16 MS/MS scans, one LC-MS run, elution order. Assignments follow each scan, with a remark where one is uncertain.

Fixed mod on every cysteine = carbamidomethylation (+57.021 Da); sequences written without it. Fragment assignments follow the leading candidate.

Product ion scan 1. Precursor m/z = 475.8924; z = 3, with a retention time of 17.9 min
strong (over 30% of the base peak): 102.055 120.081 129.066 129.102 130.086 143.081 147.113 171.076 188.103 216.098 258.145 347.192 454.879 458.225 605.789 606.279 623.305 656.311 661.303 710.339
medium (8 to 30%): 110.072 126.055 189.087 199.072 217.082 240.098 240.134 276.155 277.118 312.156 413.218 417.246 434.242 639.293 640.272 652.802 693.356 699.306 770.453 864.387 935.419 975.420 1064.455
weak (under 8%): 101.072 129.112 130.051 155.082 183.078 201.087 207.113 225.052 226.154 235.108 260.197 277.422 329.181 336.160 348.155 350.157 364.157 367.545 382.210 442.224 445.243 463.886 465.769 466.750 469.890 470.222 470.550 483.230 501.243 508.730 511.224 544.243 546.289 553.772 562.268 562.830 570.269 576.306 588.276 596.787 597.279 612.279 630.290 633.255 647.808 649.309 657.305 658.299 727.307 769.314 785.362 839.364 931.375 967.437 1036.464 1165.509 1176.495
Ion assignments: 101.07: imm Q; 102.06: imm E; 120.08: imm F; 129.10: y1-H2O; 130.09: y1-NH3; 147.11: y1; 171.08: int(TS-H2O); 183.08: int(EA-H2O); 188.10: a2; 189.09: int(TS); 199.07: b2-NH3; 201.09: int(EA); 207.11: int(SF-CO); 216.10: b2; 217.08: int(ES); 235.11: int(SF); 258.15: y2-H2O; 276.16: y2; 277.12: int(FE); 312.16: y5^2; 329.18: y3-H2O; 347.19: y3; 348.16: int(FEA); 350.16: b6-NH3^2; 458.23: y4-H2O; 469.89: precursor-H2O^3; 470.22: precursor-NH3^3; 501.24: int(SRQE); 562.27: y9^2; 570.27: b5-NH3; 596.79: y10-H2O^2; 597.28: y10-NH3^2; 605.79: y10^2; 606.28: y5-NH3; 623.31: y5; 640.27: b11^2; 647.81: y11-NH3^2; 656.31: y11^2; 699.31: b6-NH3; 710.34: y6; 785.36: b7-H2O; 967.44: y8
Sequence: NTSRQESFEAEK
Assignment confidence: very strong

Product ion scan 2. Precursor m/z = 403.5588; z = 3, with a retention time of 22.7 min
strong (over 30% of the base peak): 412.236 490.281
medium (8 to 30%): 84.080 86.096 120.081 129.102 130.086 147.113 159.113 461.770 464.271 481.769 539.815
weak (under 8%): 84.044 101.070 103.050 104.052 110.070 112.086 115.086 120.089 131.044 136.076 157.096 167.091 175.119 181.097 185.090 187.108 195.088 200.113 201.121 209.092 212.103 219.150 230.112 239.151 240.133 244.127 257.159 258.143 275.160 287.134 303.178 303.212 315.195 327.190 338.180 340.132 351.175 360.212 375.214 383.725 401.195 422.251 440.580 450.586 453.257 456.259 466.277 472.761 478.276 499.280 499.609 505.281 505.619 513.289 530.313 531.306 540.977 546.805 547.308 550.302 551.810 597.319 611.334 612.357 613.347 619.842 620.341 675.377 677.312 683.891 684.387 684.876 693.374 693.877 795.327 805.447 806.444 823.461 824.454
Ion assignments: 103.05: a1; 110.07: imm H; 112.09: imm R-NH3; 129.10: int(VG-CO); 131.04: b1; 157.10: int(VG); 167.09: int(GH-CO); 175.12: y1; 195.09: int(GH); 212.10: b2-H2O; 230.11: b2; 287.13: b3; 303.18: y3; 315.20: y6^2; 327.19: y10^3; 351.18: int(GVGH); 360.21: y11^3; 375.21: y7-NH3^2; 383.73: y7^2; 412.24: y8^2; 453.26: y9-NH3^2; 461.77: y9^2; 464.27: int(HVAR); 481.77: y10-NH3^2; 490.28: y10^2; 513.29: y5-NH3; 530.31: y5; 531.31: y11-NH3^2; 539.82: y11^2; 612.36: y6-NH3; 806.44: y8-NH3; 823.46: y8
Sequence: (carb)-SVGVGHVARGAR
Assignment confidence: very strong

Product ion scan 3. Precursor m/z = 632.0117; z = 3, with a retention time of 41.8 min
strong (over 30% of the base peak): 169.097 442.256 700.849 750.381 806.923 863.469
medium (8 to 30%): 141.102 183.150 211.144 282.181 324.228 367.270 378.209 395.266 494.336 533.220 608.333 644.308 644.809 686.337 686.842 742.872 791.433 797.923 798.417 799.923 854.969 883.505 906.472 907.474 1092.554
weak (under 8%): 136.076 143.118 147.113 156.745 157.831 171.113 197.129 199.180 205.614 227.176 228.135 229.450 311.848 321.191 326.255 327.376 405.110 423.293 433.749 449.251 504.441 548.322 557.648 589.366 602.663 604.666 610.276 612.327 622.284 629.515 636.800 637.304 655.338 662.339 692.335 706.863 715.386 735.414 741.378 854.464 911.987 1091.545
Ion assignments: 141.10: a2; 147.11: y1; 169.10: b2; 183.15: int(PL-CO); 199.18: int(LL-CO); 211.14: int(PL); 227.18: int(LL); 282.18: b3; 324.23: int(PLL); 367.27: a4; 395.27: b4; 405.11: int(CED); 433.75: y7-NH3^2; 442.26: y7^2; 494.34: b5; 608.33: y15^3; 644.31: y10^2; 644.81: y10^2+i; 692.34: y11-NH3^2; 700.85: y11^2; 741.38: y12-H2O^2; 750.38: y12^2; 797.92: y13-H2O^2; 798.42: y13-NH3^2; 806.92: y13^2; 854.46: y14-H2O^2; 863.47: y14^2; 883.51: y7; 911.99: y15^2
Sequence: APLLVLCEDHRGRMVK
Assignment confidence: very strong

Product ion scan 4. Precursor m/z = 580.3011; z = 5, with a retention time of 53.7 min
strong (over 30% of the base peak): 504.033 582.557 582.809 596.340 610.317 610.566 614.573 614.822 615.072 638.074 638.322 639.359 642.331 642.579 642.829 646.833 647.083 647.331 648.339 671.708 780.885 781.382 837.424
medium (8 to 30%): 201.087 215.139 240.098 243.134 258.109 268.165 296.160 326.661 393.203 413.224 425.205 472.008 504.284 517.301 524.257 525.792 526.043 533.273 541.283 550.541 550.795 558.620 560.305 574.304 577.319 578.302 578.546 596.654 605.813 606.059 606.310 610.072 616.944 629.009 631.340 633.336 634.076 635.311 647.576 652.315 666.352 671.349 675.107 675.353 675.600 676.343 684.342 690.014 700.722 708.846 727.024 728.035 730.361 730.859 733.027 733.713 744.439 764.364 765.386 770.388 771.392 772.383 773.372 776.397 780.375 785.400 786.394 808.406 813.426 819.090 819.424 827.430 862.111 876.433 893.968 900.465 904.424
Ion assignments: 201.09: b2; 296.16: b3-H2O; 393.20: y6^2; 425.21: b4-H2O; 517.30: y4; 558.62: y13^3; 648.34: y5; 730.36: y11^2; 730.86: y11^2+i; 733.71: y17^3; 776.40: y18^3; 780.89: y12^2; 781.38: y12^2+i; 785.40: y6; 819.09: y19^3; 819.42: y19^3+i; 837.42: y13^2; 862.11: y20^3; 893.97: y14^2
Sequence: EALEQQRQQLLTERQNFHMEQLK
Assignment confidence: very strong

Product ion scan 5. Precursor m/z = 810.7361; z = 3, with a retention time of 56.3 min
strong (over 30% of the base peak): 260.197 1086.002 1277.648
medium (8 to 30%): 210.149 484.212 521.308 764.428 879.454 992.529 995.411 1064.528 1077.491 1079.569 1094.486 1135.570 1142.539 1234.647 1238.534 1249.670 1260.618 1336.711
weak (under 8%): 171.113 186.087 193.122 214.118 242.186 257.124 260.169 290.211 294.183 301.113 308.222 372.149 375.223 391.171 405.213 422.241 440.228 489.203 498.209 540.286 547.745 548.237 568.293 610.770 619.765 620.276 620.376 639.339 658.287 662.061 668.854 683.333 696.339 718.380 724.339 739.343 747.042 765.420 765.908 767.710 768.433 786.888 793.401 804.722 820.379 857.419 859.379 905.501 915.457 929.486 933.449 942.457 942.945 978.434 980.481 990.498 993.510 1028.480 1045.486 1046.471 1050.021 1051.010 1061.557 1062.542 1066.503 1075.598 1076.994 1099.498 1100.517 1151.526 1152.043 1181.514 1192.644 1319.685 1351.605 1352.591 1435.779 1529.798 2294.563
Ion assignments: 171.11: int(GL); 242.19: y2-H2O; 260.20: y2; 375.22: y3; 489.20: b8-H2O^2; 498.21: b8^2; 540.29: y10^2; 547.75: b9^2; 610.77: b11-H2O^2; 619.77: b11^2; 668.85: y13^2; 718.38: y14^2; 804.72: precursor-H2O^3; 905.50: y8; 933.45: b17-H2O^2; 942.46: b17^2; 992.53: y9; 995.41: b8; 1028.48: b19^2; 1061.56: y10-H2O; 1062.54: y10-NH3; 1076.99: b20-H2O^2; 1077.49: b20-NH3^2; 1079.57: y10; 1086.00: b20^2; 1094.49: b9; 1142.54: b21^2; 1181.51: b10; 1192.64: y11; 1238.53: b11; 1249.67: y12; 1319.69: y13-NH3; 1336.71: y13; 1351.61: b12; 1435.78: y14
Sequence: SSCGRNFWVSGLSSTTRATDLK
Assignment confidence: very strong

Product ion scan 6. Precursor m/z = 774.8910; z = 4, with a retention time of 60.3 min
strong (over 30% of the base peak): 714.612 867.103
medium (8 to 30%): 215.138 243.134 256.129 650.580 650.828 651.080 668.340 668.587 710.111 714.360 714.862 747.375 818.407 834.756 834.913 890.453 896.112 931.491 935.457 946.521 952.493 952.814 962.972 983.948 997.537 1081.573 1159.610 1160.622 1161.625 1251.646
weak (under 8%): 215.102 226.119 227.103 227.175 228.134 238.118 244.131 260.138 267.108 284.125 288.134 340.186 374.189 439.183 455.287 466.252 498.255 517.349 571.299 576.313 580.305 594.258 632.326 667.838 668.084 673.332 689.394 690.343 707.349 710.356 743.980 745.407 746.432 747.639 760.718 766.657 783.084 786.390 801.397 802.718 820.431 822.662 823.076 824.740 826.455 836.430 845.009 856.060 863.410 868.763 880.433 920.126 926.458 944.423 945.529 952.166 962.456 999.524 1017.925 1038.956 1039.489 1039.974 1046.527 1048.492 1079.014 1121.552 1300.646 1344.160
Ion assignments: 215.14: a2; 238.12: int(PAS-H2O); 243.13: b2; 244.13: y2-H2O; 256.13: int(PAS); 340.19: b3; 374.19: y7^2; 439.18: int(PPED); 466.25: y9^2; 498.26: b5; 571.30: y11-H2O^2; 576.31: y5; 580.31: y11^2; 673.33: y6-NH3; 690.34: y6; 714.36: y28^4; 714.61: y28^4+i; 714.86: y28^4+2i; 747.38: y7; 801.40: y8-NH3; 818.41: y8; 834.76: y24^3; 867.10: y25^3; 896.11: y26^3; 931.49: y9; 1046.53: y10; 1159.61: y11; 1160.62: y11+i; 1161.63: y11+2i; 1251.65: y24^2
Sequence: LEPASPPEDTSAEVSRATVLDLAGNARSDK
Assignment confidence: strong

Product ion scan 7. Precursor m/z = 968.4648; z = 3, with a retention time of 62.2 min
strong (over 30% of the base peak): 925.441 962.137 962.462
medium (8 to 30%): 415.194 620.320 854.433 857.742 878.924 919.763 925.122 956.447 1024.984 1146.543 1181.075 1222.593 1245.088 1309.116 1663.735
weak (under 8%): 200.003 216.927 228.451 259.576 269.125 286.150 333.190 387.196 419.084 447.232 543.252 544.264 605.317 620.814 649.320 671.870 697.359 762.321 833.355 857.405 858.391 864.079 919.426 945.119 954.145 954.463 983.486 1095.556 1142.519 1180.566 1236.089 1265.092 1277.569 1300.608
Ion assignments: 269.13: b2-NH3; 286.15: b2; 333.19: y2; 387.20: a3; 415.19: b3; 447.23: b7^2; 543.25: b4; 620.32: b10^2; 697.36: b12^2; 854.43: y6; 878.92: b15^2; 962.14: precursor-H2O^3; 962.46: precursor-NH3^3; 983.49: y7; 1024.98: b17^2; 1146.54: y8; 1180.57: y19^2; 1181.08: y19^2+i; 1222.59: b10-NH3; 1236.09: y20-NH3^2; 1300.61: y21-NH3^2; 1309.12: y21^2; 1663.74: y13
Sequence: EREQPPRFAQPGSFEYEYAMRWK via the M+1 peak
Assignment confidence: strong

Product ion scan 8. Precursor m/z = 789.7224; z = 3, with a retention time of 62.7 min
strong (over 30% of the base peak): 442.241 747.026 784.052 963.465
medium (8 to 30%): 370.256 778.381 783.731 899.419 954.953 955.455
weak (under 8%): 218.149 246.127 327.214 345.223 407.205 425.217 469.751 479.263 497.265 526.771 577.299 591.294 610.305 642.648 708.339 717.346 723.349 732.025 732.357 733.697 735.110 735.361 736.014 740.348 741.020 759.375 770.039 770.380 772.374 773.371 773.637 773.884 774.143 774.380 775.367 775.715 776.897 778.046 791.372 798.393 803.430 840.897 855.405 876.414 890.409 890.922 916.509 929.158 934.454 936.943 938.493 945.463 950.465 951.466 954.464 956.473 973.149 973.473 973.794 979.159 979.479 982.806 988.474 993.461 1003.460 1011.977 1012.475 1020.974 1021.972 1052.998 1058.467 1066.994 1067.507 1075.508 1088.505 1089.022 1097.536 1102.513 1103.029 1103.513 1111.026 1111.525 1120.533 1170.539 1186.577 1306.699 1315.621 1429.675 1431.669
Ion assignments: 218.15: y2; 327.21: b3; 425.22: b4-NH3; 442.24: b4; 469.75: b8^2; 479.26: y5; 497.27: int(PWGR); 526.77: b9^2; 591.29: b10^2; 610.31: y6; 708.34: b6-NH3; 740.35: int(PWGRNE); 773.37: y7; 784.05: precursor-NH3^3; 938.49: b8; 954.46: y16-H2O^2; 954.95: y16-NH3^2; 955.46: y16-NH3^2+i; 963.47: y16^2; 973.47: b16^2; 993.46: b17-NH3^2; 1011.98: y17-H2O^2; 1012.48: y17-NH3^2; 1020.97: y17^2; 1066.99: b18-NH3^2; 1075.51: b18^2; 1102.51: b19-NH3^2; 1111.03: b19^2; 1186.58: y10; 1315.62: y11; 1429.68: y12
Sequence: GLRDPWGRNEAWRYMGGFAK
Assignment confidence: very strong

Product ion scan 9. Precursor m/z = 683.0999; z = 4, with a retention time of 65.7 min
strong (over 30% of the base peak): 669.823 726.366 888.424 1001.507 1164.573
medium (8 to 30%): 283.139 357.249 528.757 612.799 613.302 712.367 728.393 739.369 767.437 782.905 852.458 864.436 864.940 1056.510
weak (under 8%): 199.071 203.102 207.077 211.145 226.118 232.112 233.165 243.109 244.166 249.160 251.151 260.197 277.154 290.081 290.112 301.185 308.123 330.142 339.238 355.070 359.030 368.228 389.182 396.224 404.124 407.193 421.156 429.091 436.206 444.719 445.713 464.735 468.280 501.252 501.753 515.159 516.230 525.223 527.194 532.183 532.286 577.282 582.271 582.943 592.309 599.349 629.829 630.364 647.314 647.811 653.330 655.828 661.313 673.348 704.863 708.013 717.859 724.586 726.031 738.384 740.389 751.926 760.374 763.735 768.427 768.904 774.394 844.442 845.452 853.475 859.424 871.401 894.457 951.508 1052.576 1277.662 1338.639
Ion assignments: 211.15: int(PL); 226.12: int(QP); 243.11: int(NQ); 249.16: int(LY-CO); 260.20: y2; 277.15: int(LY); 283.14: int(PAN); 290.08: int(CE); 339.24: y3-H2O; 357.25: y3; 396.22: int(PANI); 404.12: int(CEN); 436.21: y7-NH3^2; 444.72: y7^2; 468.28: y4-NH3; 501.25: y8^2; 501.75: y8^2+i; 528.76: b8^2; 532.18: int(CENQ); 577.28: b9^2; 599.35: y5; 612.80: b10^2; 613.30: b10^2+i; 630.36: b5; 661.31: b11-NH3^2; 669.82: b11^2; 717.86: b12-NH3^2; 726.37: b12^2; 728.39: y6; 767.44: b6; 774.39: b13-NH3^2; 782.91: b13^2; 864.44: b14^2; 864.94: b14^2+i; 871.40: y7-NH3; 888.42: y7; 1001.51: y8; 1056.51: b8; 1164.57: y9; 1277.66: y10; 1338.64: b11
Sequence: IRNVFHCEPANILYICENQPLK via the M+1 peak
Assignment confidence: strong

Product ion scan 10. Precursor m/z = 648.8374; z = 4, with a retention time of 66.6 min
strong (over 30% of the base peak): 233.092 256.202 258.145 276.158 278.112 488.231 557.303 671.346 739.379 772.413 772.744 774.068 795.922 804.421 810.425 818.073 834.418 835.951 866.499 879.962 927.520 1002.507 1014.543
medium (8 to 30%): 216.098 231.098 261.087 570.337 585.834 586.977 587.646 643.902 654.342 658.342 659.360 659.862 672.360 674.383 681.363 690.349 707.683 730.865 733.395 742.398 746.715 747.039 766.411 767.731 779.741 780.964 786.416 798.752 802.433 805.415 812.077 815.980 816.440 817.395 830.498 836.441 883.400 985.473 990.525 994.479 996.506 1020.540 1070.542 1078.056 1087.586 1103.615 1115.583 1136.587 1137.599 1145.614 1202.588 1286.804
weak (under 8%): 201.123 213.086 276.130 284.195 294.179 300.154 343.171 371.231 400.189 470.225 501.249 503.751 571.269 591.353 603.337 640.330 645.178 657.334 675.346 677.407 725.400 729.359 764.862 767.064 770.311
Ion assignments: 258.15: y7^3; 261.09: b2-NH3; 276.16: y2; 278.11: b2; 300.15: y5-NH3^2; 343.17: int(RAD); 470.23: y4-H2O; 488.23: y4; 585.83: y10^2; 586.98: y15^3; 659.36: y11^2; 659.86: y11^2+i; 730.87: y12-NH3^2; 739.38: y12^2; 772.41: y7; 795.92: y13^2; 810.43: y21^3; 817.40: b7-NH3; 834.42: b7; 879.96: y15^2; 985.47: b9-NH3; 1002.51: b9; 1087.59: a10; 1115.58: b10
Sequence: YNTIRADPALCFLERVGKPDEK
Assignment confidence: strong

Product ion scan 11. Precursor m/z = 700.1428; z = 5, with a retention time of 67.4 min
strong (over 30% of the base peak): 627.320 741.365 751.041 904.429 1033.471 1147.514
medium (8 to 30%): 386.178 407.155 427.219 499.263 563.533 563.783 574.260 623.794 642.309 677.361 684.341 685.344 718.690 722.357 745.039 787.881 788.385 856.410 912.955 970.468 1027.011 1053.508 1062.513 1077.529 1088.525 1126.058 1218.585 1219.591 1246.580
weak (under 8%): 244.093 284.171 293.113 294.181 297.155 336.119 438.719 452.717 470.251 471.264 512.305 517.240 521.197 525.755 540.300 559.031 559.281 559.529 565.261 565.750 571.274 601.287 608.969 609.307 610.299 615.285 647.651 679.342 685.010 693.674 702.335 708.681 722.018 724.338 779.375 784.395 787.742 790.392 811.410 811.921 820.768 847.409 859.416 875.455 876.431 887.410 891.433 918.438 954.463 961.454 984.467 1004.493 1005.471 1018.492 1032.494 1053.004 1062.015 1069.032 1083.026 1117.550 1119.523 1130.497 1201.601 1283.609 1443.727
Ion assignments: 244.09: int(EN); 284.17: y2; 293.11: int(YE); 386.18: b3; 407.16: int(YEN); 427.22: int(PTID); 452.72: b8^2; 470.25: y3; 471.26: a4; 499.26: b4; 517.24: b9^2; 540.30: int(PTIDI); 565.26: b10-H2O^2; 565.75: b10-NH3^2; 571.27: y13^3; 574.26: b10^2; 608.97: y14^3; 609.31: b5-H2O; 610.30: b5-NH3; 615.29: b11-NH3^2; 623.79: b11^2; 627.32: b5; 677.36: int(PTIDIH); 684.34: b6; 685.01: y16^3; 685.34: y16^3+i; 718.69: y17^3; 722.36: y11^2; 724.34: b7-NH3; 741.37: b7; 751.04: y18^3; 787.88: y12^2; 788.39: y12^2+i; 847.41: y13-H2O^2; 856.41: y13^2; 876.43: a8; 887.41: b8-NH3; 904.43: b8; 912.96: y14^2; 961.45: y15-H2O^2; 970.47: y15^2; 1005.47: a9; 1018.49: b18-H2O^2; 1027.01: y16^2; 1033.47: b9; 1069.03: y17-NH3^2; 1077.53: y17^2; 1088.53: y8; 1119.52: a10; 1126.06: y18^2; 1130.50: b10-NH3; 1147.51: b10; 1201.60: y9; 1218.59: a11; 1219.59: a11+i; 1246.58: b11; 1443.73: y11
Sequence: DNRIQGGYENVPTIDIHMNQIGFEREWHK
Assignment confidence: very strong

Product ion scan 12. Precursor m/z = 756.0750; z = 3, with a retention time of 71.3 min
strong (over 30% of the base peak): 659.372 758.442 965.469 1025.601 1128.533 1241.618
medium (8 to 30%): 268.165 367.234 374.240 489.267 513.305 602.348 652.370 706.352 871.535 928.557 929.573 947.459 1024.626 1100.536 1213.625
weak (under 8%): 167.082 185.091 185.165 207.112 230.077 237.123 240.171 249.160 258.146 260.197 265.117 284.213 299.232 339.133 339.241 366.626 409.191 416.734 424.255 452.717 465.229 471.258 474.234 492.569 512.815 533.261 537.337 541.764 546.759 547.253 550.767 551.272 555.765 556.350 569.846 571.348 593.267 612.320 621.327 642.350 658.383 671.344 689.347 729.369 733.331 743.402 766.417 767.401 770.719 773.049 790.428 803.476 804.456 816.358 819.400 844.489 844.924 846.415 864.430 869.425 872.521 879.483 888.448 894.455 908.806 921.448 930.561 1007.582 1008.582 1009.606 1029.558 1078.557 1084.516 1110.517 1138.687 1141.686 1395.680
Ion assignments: 230.08: int(N(deam)N); 237.12: int(TY-CO); 260.20: y2; 265.12: int(TY); 268.17: int(LPG); 367.23: int(PGIV); 374.24: y3; 424.26: int(PGIVG); 471.26: y4-H2O; 474.23: b9-H2O^2; 489.27: y4; 513.31: y10^2; 537.34: int(PGIVGL); 555.77: b10-H2O^2; 569.85: y11^2; 602.35: y5; 642.35: y6-NH3; 659.37: y6; 689.35: b13-H2O^2; 706.35: b6; 758.44: y7; 846.42: b8-H2O; 864.43: b8; 871.54: y8; 947.46: b9-H2O; 965.47: b9; 1008.58: y10-NH3; 1025.60: y10; 1100.54: a10; 1110.52: b10-H2O; 1128.53: b10; 1138.69: y11; 1213.63: a11; 1241.62: b11; 1395.68: b13
Sequence: LSRAYDGTTYLPGIVGLN(deam)NIK
Assignment confidence: strong

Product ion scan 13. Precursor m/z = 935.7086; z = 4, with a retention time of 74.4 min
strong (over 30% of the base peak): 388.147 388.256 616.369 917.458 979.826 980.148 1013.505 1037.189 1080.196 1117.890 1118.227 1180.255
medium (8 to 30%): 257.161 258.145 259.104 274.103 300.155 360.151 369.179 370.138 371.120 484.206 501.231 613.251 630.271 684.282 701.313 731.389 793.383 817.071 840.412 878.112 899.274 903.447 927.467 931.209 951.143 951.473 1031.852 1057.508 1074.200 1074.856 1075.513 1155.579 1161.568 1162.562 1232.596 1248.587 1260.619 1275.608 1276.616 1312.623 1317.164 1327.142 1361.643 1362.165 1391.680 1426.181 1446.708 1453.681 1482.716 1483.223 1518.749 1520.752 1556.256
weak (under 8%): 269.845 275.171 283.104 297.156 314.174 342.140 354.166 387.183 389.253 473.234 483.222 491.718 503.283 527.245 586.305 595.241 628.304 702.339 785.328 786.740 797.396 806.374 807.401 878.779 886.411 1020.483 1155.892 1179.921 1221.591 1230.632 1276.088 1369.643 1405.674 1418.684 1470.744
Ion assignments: 257.16: y2-H2O; 258.15: y2-NH3; 259.10: b3; 274.10: int(SGE); 275.17: y2; 300.16: int(GEL); 314.17: int(LEA); 360.15: a4; 370.14: b4-H2O; 371.12: b4-NH3; 388.15: b4; 388.26: y3; 473.23: a5; 483.22: b5-H2O; 484.21: b5-NH3; 501.23: b5; 503.28: y4; 613.25: b6-NH3; 616.37: y5; 630.27: b6; 684.28: b7-NH3; 701.31: b7; 702.34: y11^2; 731.39: y6; 785.33: b8-NH3; 840.41: y22^3; 878.11: y23^3; 917.46: y15^2; 931.21: precursor-NH3^4; 979.83: y26^3; 1013.51: y27^3; 1037.19: y28^3; 1080.20: y29^3; 1117.89: y30^3; 1118.23: y30^3+i; 1179.92: y32^3; 1180.26: y32^3+i; 1361.64: b14-NH3
Sequence: NSGELEATSAFLASGQRADGYPIWSRQDDIDLQK via the M+1 peak
Assignment confidence: moderate
Alternatives: NSGELEATSAFLASGQ(deam)RADGYPIWSRQDDIDLQK - very weak
A deamidated peptide is hard to tell from a heavier isotope of the unmodified one.

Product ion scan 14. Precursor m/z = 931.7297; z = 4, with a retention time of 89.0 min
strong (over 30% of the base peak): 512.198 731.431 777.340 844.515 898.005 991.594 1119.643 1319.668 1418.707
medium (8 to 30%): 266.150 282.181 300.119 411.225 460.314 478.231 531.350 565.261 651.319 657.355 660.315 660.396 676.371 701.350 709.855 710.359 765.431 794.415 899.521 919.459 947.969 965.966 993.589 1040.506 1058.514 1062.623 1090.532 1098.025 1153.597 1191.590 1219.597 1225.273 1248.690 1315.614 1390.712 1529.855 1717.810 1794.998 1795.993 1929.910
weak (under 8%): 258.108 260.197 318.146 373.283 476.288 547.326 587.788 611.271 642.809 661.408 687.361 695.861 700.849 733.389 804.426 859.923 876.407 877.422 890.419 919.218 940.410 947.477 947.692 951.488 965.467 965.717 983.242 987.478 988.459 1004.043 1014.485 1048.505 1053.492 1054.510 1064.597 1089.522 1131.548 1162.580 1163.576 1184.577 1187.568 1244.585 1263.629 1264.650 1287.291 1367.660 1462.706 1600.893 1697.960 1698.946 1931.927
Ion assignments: 258.11: int(AEG); 260.20: y2; 266.15: int(PPA); 282.18: int(APL); 300.12: int(PSD); 373.28: y3; 411.23: int(PLAE); 460.31: y4; 476.29: int(PPAPL); 478.23: int(PDPPA); 512.20: int(PSDPD); 531.35: y5; 547.33: int(PPAPLA); 587.79: b11-NH3^2; 651.32: b12-H2O^2; 660.32: b12^2; 660.40: y6; 700.85: b13-H2O^2; 701.35: b13-NH3^2; 709.86: b13^2; 710.36: b13^2+i; 731.43: y7; 765.43: y15^2; 844.52: y8; 890.42: b8; 898.01: y18^2; 965.47: b18^2; 965.97: b18^2+i; 991.59: y9; 1004.04: y20^2; 1053.49: b20-H2O^2; 1062.62: y10; 1089.52: b21-NH3^2; 1090.53: b10; 1098.03: b21^2; 1119.64: y11; 1153.60: y23^2; 1191.59: b11; 1248.69: y12; 1390.71: a13; 1418.71: b13; 1529.86: y15; 1600.89: y16; 1697.96: y17; 1717.81: b16; 1795.00: y18; 1795.99: y18+i; 1929.91: b18
Sequence: TSCGNITRTVTQVPSDPDPPAPLAEGAFLAEASLLK
Assignment confidence: very strong

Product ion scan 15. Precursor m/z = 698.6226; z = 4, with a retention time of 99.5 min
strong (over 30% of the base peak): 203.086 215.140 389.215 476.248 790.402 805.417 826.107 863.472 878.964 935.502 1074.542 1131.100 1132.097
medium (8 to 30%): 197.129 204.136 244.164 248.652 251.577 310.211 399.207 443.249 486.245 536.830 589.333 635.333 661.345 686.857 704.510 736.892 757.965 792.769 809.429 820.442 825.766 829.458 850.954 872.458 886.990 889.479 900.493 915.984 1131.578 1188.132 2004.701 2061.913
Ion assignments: 197.13: int(LT-H2O); 203.09: b2; 204.14: y2; 215.14: int(LT); 389.22: y4; 399.21: b4-H2O; 443.25: int(TLLD); 476.25: y5; 589.33: y6; 736.89: y14^2; 790.40: y8; 805.42: y15^2; 820.44: b22^3; 825.77: y22^3; 826.11: y22^3+i; 863.47: y23^3; 872.46: y9-NH3; 878.96: y16^2; 889.48: y9; 915.98: b15^2; 935.50: y17^2; 1074.54: y19^2; 1131.10: y20^2
Sequence: MALTLLDYLFHREVQAVSNLSGQGK via the M+1 peak
Assignment confidence: strong

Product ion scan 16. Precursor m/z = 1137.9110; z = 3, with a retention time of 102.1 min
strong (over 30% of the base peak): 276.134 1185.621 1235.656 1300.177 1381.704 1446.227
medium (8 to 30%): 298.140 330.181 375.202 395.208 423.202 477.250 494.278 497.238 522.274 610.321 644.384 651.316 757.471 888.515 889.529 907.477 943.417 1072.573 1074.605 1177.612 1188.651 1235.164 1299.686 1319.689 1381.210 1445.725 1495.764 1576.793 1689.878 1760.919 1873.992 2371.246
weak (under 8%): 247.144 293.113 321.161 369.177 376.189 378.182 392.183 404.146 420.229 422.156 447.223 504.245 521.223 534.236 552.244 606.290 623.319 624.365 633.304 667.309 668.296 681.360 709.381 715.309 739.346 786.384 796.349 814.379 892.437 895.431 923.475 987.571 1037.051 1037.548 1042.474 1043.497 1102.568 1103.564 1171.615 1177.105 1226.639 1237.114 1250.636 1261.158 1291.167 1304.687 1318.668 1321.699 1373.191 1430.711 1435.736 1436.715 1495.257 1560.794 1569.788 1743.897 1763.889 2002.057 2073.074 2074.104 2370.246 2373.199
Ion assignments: 247.14: int(FV); 276.13: b3; 293.11: int(EY); 298.14: int(PEA); 369.18: int(PEAA); 376.19: int(FVE); 392.18: int(VEY); 395.21: a4; 404.15: int(EYE-H2O); 422.16: int(EYE); 423.20: b4; 447.22: int(AFVE); 494.28: a5; 497.24: int(PEAAQ); 521.22: int(VEYE); 522.27: b5; 610.32: int(PEAAQL); 623.32: a6; 633.30: b6-H2O; 644.38: y6; 651.32: b6; 757.47: y7; 786.38: a7; 814.38: b7; 888.52: y8; 943.42: b8; 987.57: y9; 1037.05: y19^2; 1037.55: y19^2+i; 1042.47: b9; 1072.57: y20^2; 1074.61: y10; 1171.62: y11-NH3; 1177.11: y22-NH3^2; 1177.61: y22-NH3^2+i; 1185.62: y22^2; 1188.65: y11; 1226.64: y23-NH3^2; 1235.16: y23^2; 1235.66: y23^2+i; 1291.17: y24-NH3^2; 1299.69: y24^2; 1300.18: y24^2+i; 1319.69: y12; 1381.21: y25^2; 1381.70: y25^2+i; 1430.71: y13-NH3; 1436.72: y26-H2O^2; 1445.73: y26^2; 1446.23: y26^2+i; 1495.26: y27^2; 1495.76: y27^2+i; 1576.79: y14; 1689.88: y15; 1743.90: y16-NH3; 1760.92: y16; 1873.99: y17; 2002.06: y18; 2073.07: y19; 2370.25: y22; 2371.25: y22+i
Sequence: GFAFVEYEVPEAAQLALEQMNSVMLGGRNIK
Assignment confidence: very strong

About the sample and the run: The biological source of the sample is Homo sapiens. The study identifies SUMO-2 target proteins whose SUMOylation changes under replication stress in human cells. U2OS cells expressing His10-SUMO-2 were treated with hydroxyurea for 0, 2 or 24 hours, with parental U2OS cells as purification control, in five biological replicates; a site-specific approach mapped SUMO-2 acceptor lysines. Recorded for this sample: strain: U2OS; treatment: hydroxyurea; time: 2 h; extract: His10-SUMO-2 conjugate purification (denaturing). Digestion enzyme: trypsin. Fragmentation method: HCD.